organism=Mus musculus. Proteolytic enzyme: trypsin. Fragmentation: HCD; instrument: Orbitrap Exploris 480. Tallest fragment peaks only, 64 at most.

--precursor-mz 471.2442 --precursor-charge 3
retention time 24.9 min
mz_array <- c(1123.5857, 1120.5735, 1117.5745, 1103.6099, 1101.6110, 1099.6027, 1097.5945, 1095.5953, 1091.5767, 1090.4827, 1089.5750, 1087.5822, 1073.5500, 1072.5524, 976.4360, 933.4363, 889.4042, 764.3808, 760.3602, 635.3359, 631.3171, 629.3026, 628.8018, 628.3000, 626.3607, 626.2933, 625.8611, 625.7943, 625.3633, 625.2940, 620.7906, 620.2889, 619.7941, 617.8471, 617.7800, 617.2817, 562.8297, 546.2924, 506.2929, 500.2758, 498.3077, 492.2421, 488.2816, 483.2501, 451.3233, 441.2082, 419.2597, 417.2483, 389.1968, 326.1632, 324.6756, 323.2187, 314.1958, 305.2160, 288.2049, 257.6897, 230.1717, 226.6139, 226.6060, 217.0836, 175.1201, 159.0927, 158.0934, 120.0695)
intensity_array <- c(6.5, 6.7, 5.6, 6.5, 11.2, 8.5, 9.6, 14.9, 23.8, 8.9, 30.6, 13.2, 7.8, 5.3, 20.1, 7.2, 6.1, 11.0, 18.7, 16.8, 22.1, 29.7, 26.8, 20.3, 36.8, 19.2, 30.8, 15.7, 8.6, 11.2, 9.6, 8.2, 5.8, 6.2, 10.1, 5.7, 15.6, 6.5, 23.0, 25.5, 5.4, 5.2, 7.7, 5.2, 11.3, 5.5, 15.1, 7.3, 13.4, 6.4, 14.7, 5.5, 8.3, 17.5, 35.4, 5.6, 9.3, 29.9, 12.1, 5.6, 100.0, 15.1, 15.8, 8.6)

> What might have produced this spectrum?
[+304.2071]-NSEEMWRR, probability 0.99

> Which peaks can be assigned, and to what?
158.0934 (y_1-NH3), 159.0927 (immonium W), 175.1201 (y_1), 305.2160 (whole tag), 314.1958 (y_2-NH3), 324.6756 (y_4²⁺), 389.1968 (y_5²⁺), 419.2597 (b_1), 488.2816 (b_2-H2O), 500.2758 (y_3-NH3), 506.2929 (b_2), 631.3171 (y_4-NH3), 635.3359 (b_3), 760.3602 (y_5-NH3), 764.3808 (b_4), 889.4042 (y_6-NH3), 976.4360 (y_7-NH3)

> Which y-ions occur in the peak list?
y1, y4 and y5.

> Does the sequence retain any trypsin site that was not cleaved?
1: after R7.